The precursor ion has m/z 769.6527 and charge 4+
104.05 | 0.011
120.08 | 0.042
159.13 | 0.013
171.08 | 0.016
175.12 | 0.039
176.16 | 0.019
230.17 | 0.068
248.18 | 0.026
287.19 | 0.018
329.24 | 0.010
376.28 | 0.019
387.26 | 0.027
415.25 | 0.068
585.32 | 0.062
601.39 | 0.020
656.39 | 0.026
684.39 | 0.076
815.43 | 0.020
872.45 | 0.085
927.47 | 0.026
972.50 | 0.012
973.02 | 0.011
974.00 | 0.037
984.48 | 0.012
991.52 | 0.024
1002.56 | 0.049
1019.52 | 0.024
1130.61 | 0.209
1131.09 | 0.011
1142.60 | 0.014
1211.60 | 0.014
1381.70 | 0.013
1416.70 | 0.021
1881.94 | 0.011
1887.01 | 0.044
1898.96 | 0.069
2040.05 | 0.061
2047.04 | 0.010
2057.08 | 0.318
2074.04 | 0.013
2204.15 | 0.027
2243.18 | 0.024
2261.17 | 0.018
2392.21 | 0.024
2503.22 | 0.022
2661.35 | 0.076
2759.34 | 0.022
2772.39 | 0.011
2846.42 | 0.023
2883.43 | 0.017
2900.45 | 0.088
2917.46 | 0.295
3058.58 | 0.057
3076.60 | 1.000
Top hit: [+229.1629]-GQP[+15.9949]GVMGFP[+15.9949]GP[+15.9949]K[+229.1629]GNDGAP[+15.9949]GK[+229.1629]NGER (prob. 75%)
Observed mass: 3074.582 Da
Fragment assignments: 175.12 -> y1 | 1002.56 -> y7 | 1130.61 -> y9 | 1416.70 -> y12 | 1887.01 -> y14 | 2057.08 -> y16 | 2204.15 -> y17 | 2261.17 -> y18 | 1131.09 -> y18^2+ | 2392.21 -> y19 | 2661.35 -> y22 | 287.19 -> b1 | 415.25 -> b2 | 585.32 -> b4 | 684.39 -> b5 | 815.43 -> b6 | 872.45 -> b7 | 1019.52 -> b8 | 2074.04 -> b17 | 2040.05 -> y16-17 | 387.26 -> a2 | 656.39 -> a5 | 991.52 -> a8 | 171.08 -> int(P[+15.9949]G) | 104.05 -> imm M | 120.08 -> imm F | 230.17 -> intact tag

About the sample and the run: Sample organism: Homo sapiens. The protease here was trypsin. Spectrometer: Q Exactive HF-X. Peaks come from MaxQuant's processed lists, in which most multiply charged fragments are given as 1+.